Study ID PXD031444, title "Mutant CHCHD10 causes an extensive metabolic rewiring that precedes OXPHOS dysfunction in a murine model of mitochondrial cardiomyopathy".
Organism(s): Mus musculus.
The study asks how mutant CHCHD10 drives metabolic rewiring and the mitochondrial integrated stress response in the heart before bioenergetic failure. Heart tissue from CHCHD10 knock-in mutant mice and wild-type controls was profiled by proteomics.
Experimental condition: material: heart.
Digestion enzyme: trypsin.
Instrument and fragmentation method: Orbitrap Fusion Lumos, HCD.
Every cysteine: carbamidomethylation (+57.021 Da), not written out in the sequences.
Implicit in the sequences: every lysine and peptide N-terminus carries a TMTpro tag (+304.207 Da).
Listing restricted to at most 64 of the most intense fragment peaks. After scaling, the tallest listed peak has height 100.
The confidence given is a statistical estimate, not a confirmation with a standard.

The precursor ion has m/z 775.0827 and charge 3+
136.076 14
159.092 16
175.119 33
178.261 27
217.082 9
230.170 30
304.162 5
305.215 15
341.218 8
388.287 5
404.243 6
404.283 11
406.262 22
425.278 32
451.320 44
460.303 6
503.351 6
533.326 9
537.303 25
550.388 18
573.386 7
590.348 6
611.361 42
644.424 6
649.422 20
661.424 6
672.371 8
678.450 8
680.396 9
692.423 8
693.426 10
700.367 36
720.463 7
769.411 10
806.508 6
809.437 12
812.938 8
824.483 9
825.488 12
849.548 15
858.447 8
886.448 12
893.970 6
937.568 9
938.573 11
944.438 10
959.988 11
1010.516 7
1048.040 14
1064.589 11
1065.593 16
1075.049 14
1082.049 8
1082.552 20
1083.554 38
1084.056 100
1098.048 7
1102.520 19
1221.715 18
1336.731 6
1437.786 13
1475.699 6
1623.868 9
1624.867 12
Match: TMYWTDSGLDKIER, near certain, 99%
Modifications: only the fixed ones | Monoisotopic mass: 2322.2175 Da | Precursor error: +3.8 ppm | Explained intensity: 39% | Cleavages seen: 9 of 13 | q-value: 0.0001
Peak assignments: 136.076 imm Y, 159.092 imm W, 175.119 y1, 304.162 y2, 305.215 tag ion, 406.262 b1, 425.278 y4^2, 537.303 b2, 611.361 y8^2, 661.424 int(LDK), 672.371 a3, 700.367 b3, 769.411 precursor-NH3^3, 849.548 y4, 858.447 a4, 886.448 b4, 893.970 y12^2, 1102.520 b6, 1221.715 y8, 1336.731 y9, 1437.786 y10, 1623.868 y11, 1624.867 y11 iso1